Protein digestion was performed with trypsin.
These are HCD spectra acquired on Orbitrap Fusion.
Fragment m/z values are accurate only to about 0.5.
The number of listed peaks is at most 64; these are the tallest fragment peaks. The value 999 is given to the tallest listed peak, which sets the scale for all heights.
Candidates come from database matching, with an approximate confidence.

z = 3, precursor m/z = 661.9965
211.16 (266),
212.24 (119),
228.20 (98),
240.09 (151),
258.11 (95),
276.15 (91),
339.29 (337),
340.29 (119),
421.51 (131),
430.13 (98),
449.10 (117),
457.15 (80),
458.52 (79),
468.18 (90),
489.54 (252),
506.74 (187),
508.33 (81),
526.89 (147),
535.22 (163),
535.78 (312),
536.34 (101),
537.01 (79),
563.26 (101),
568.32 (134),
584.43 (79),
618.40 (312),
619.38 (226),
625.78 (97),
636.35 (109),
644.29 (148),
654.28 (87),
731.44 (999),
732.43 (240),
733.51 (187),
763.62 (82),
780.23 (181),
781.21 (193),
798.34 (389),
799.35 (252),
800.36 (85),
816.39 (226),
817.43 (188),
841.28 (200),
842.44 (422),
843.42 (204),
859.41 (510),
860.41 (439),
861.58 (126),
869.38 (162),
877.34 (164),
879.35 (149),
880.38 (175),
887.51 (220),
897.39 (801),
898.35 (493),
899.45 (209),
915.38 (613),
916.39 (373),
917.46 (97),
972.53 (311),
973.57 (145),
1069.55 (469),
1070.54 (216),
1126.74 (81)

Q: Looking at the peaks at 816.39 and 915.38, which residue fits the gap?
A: Difference 98.99, in line with valine (V) (residue mass 99.07).

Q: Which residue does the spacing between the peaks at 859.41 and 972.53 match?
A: Here the gap is 113.12, a match for leucine or isoleucine (L/I) with its residue mass of 113.08.

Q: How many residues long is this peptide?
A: It has 17 residues.

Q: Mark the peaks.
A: b2-H2O 240.09; b2 258.11; y2 276.15; b8^2 458.52; b9^2 506.74; b4 535.22; y9^2 535.78; b10^2 563.26; y5 618.40; b5-H2O 654.28; y6 731.44; y6 isotope 732.43; b7-H2O 798.34; b7 816.39; y7 859.41; b8 915.38; b8 isotope 916.39; y8 972.53; y8 isotope 973.57; y9 1069.55; y9 isotope 1070.54

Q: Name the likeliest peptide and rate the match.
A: EQYNHGSVPLQLENVEK - 0.99

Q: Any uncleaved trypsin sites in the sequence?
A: No.